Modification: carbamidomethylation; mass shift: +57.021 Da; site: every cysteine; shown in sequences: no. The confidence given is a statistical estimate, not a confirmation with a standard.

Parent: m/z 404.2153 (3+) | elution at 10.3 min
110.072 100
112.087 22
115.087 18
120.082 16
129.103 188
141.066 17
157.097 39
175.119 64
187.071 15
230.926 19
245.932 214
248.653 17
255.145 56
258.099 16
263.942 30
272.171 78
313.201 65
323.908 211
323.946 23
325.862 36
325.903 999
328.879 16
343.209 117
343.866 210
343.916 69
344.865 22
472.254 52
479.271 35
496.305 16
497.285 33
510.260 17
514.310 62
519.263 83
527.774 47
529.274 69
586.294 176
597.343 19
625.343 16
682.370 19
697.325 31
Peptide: GVRPSQGGEAPR (prob. 0.99)
Formula: C49H83N19O17
Error: +2.2 ppm
Explained intensity: 36%
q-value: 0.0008
Protein match: Fibronectin (FN1, P02751)
Protein positions: 1118-1129
Observed mass: 1209.624 Da
What each peak is:
110.072 100 ?
112.087 22 imm. R-NH3
115.087 18 ?
120.082 16 ?
129.103 188 a(2)
141.066 17 ?
157.097 39 b(2)
175.119 64 y(1)
187.071 15 ?
230.926 19 ?
245.932 214 ?
248.653 17 ?
255.145 56 y(2)-NH3
258.099 16 ?
263.942 30 ?
272.171 78 y(2)
313.201 65 b(3)
323.908 211 ?
323.946 23 ?
325.862 36 ?
325.903 999 ?
328.879 16 ?
343.209 117 y(3)
343.866 210 ?
343.916 69 ?
344.865 22 ?
472.254 52 y(4)
479.271 35 b(5)-H2O
496.305 16 ?
497.285 33 b(5)
510.260 17 ?
514.310 62 ?
519.263 83 y(10)-NH3^2
527.774 47 y(10)^2
529.274 69 y(5)
586.294 176 y(6)
597.343 19 a(6)
625.343 16 b(6)
682.370 19 b(7)
697.325 31 y(7)-NH3

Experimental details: The sample derives from Homo sapiens. Experimental condition: strain: primary bone marrow mesenchymal stem cells; material: extracellular vesicles from conditioned medium; treatment: 3D dynamic aggregate culture; medium: alpha-MEM with 10% EV-depleted fetal bovine serum; extract: PEG precipitation, S-trap digest, high pH reversed-phase fractionation. Peptides were produced with trypsin as the protease. Mass spectrometer: Q Exactive HF.